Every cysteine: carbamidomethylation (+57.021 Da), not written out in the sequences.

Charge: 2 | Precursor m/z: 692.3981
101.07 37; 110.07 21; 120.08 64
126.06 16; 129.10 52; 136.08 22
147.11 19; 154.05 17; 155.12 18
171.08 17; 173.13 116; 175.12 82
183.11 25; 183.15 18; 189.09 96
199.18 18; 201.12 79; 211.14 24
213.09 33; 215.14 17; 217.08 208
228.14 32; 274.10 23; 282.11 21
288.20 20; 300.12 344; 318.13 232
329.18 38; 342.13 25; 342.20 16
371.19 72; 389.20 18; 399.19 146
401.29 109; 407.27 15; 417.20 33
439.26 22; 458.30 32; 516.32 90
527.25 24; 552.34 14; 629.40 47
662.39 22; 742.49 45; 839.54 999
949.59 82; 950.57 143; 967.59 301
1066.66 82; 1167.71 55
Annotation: immonium Q 101.07; internal TV-CO 173.13; y1 175.12; internal TV-H2O 183.11; internal PL-CO 183.15; a2 189.09; internal TV 201.12; internal PL 211.14; b2 217.08; internal VQ 228.14; y2 288.20; b3-H2O 300.12; b3 318.13; internal TVQ 329.18; internal LID 342.20; a4 389.20; b4-H2O 399.19; y3 401.29; b4 417.20; internal PLID 439.26; y4 516.32; b5-H2O 527.25; internal PLIDL 552.34; y5 629.40; y6 742.49; y7 839.54; y8-H2O 949.59; y8-NH3 950.57; y8 967.59; y9 1066.66; y10 1167.71
Peptide matches:
1) SETVQPLIDLLR	99%
PTMs: none
Formula: C61H106N16O20
Theoretical neutral mass: 1382.7769 Da
Precursor mass error: +3.4 ppm
Backbone bonds with an ion: 10 of 11
Stretches of unproven order: S1-E2

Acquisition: In terms of species, the sample is from Verticillium dahliae JR2. The sample: strain: JR2; material: mycelium; medium: potato dextrose medium; time: 72 h growth; extract: GFP-Trap affinity pull-down. Protease: trypsin. Instrument: Q Exactive HF. Fragment m/z values are singly charged equivalents where a charge could be assigned, and as recorded otherwise.